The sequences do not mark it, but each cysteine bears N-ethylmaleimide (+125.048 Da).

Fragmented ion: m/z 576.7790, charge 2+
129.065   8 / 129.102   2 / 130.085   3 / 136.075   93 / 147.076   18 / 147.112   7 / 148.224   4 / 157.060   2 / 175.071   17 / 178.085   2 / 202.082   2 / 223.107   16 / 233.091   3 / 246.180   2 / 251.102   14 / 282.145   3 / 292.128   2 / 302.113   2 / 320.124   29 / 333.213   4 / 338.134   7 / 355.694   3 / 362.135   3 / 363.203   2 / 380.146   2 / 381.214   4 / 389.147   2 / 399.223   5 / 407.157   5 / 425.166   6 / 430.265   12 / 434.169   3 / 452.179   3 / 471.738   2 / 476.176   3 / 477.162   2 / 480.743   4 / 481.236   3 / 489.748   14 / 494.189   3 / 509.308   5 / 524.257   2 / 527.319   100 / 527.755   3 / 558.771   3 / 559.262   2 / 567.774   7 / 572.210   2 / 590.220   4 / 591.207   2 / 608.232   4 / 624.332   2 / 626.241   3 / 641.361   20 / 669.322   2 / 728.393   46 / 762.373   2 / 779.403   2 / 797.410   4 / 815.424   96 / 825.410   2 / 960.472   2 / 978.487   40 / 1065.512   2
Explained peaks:
y1 +K	147.112
y2 +V	246.180
y3 +S	333.213
y4 +P	430.265
y5 +P	527.319
y6 +N	641.361
y7 +S	728.393
y8 +S	815.424
y9 +Y	978.487
y9^2+	489.748
y10 +S	1065.512
b2 +SS	175.071
b3 +Y	338.134
b4 +S	425.166
b6 +SN	626.241
y1-H2O	129.102
y1-NH3	130.085
y5-H2O	509.308
y6-NH3	624.332
y7-H2O^2+	355.694
y8-H2O	797.410
y9-H2O	960.472
y9-H2O^2+	480.743
y9-NH3^2+	481.236
y10-H2O^2+	524.257
b2-H2O	157.060
b3-H2O	320.124
b4-H2O	407.157
b5-H2O	494.189
b6-H2O	608.232
a2	147.076
prec-H2O^2+	567.774
int SN	202.082
int SY-CO	223.107
int SY-H2O	233.091
int SY	251.102
int PPS	282.145
int PPSV	381.214
int YSSN	452.179
immonium Y	136.075
Suggested sequence: SSYSSNPPSVK
Est. probability: 99%
Calculated monoisotopic mass: 1151.5459 Da; Mass error: -2.1 ppm; Precursor neutral mass: 1151.543 Da

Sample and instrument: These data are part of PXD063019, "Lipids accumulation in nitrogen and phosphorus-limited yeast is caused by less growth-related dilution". The study's record names Yarrowia lipolytica and Rhodotorula toruloides. Sample conditions: strain: IFO0880; material: cells; method: label-free data-dependent acquisition, Orbitrap Fusion Lumos. Cleavage enzyme: trypsin. Method used for fragmentation: HCD.